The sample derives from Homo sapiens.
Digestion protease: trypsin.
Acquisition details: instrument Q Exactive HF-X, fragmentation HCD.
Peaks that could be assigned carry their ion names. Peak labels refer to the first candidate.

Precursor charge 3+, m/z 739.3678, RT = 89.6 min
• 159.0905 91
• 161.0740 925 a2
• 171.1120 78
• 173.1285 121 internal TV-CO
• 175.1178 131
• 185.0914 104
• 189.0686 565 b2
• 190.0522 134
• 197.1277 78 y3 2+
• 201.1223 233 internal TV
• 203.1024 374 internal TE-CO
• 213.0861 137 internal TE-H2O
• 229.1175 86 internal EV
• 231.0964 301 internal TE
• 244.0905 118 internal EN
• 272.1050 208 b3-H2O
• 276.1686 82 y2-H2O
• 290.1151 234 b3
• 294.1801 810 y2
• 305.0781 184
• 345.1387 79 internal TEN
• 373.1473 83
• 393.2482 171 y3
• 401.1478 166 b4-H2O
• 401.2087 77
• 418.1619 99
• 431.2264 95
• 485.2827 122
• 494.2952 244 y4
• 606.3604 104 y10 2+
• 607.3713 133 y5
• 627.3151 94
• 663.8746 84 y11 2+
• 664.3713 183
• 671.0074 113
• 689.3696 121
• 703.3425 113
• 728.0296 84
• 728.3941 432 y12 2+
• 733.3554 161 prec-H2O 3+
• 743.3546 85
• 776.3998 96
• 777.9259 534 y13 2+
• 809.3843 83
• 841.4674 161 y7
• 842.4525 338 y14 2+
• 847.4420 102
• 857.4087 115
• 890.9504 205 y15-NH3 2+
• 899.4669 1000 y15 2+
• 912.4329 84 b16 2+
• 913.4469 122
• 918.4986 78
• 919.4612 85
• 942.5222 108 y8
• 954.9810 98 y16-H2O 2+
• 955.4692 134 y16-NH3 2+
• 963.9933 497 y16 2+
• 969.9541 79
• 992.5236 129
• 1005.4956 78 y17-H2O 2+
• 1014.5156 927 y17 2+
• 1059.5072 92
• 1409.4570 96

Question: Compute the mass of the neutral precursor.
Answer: The expression (m/z − 1.00728) × 3 evaluates to 2215.082 Da.

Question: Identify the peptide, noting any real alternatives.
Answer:
- GMTENEVEDRLTSFITVFK (99%)